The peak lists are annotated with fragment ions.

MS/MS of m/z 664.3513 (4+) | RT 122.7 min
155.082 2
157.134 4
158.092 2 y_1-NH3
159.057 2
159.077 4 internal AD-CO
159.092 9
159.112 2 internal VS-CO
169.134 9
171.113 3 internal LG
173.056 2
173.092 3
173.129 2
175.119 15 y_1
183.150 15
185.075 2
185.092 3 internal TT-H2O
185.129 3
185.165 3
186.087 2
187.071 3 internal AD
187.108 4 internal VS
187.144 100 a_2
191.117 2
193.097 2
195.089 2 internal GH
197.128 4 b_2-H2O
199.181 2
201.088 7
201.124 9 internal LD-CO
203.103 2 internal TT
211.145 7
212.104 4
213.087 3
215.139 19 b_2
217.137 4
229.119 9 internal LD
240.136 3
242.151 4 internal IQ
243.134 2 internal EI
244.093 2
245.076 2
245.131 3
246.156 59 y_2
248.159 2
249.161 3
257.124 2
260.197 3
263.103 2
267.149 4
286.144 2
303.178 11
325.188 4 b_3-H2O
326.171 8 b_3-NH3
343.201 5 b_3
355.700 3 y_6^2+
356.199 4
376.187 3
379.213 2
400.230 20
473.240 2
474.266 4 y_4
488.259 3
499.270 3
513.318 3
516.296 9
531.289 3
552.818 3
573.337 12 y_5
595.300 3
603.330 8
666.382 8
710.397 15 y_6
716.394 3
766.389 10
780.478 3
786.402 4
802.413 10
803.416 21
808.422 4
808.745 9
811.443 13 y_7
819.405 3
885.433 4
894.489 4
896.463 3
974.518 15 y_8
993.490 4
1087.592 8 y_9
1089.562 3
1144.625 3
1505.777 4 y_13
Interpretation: TIQTLLGHADVSTTEIYTHVLDAR
Assignment confidence: 0.90
Alternative assignments: -
Mods: none
Theoretical neutral mass: 2653.3711 Da
Precursor mass error: +1.9 ppm
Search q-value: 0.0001
Observed mass: 2653.376 Da

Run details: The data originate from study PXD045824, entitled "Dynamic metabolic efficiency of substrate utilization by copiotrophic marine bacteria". Organisms in this study: Alteromonas macleodii and Ruegeria pomeroyi DSS-3. Sample details: strain: DSS-3; material: cells; medium: acetate. Protein digestion was performed with trypsin. Data were collected on Orbitrap Fusion.